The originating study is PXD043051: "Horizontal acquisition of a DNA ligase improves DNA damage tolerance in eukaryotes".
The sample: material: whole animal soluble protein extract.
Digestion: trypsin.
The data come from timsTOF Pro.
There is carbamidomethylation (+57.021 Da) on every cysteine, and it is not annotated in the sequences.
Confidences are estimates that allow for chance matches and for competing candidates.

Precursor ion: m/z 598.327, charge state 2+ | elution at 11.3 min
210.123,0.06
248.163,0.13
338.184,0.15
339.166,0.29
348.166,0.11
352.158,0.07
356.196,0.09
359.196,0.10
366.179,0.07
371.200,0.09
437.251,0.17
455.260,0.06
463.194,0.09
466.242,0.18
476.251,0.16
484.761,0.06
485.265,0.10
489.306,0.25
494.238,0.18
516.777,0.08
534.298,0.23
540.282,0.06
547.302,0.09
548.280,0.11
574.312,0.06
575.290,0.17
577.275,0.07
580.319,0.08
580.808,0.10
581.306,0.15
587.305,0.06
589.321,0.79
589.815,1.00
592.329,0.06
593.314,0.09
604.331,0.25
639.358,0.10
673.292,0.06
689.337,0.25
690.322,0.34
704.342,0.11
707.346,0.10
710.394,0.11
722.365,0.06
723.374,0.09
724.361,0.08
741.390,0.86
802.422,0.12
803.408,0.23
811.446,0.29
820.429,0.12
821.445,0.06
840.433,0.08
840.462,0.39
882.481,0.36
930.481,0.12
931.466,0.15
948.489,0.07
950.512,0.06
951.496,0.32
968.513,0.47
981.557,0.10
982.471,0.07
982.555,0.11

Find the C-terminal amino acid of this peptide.
K, lysine.

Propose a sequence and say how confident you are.
QVQVHDLQTK
Confidence: confident, 99%

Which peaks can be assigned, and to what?
248.163 (y2), 489.306 (y4), 604.331 (y5), 741.390 (y6), 371.200 (y6^2), 840.462 (y7), 968.513 (y8), 484.761 (y8^2), 534.298 (y9^2), 356.196 (b3), 455.260 (b4), 592.329 (b5), 707.346 (b6), 820.429 (b7), 948.489 (b8), 359.196 (y3-NH3), 587.305 (y5-NH3), 723.374 (y6-H2O), 724.361 (y6-NH3), 950.512 (y8-H2O), 951.496 (y8-NH3), 476.251 (y8-NH3^2), 210.123 (b2-H2O), 338.184 (b3-H2O), 339.166 (b3-NH3), 437.251 (b4-H2O), 574.312 (b5-H2O), 575.290 (b5-NH3), 689.337 (b6-H2O), 690.322 (b6-NH3), 802.422 (b7-H2O), 803.408 (b7-NH3), 930.481 (b8-H2O), 931.466 (b8-NH3), 466.242 (b8-NH3^2), 589.321 (parent-H2O^2), 589.815 (parent-NH3^2), 366.179 (internal HDL), 494.238 (internal HDLQ)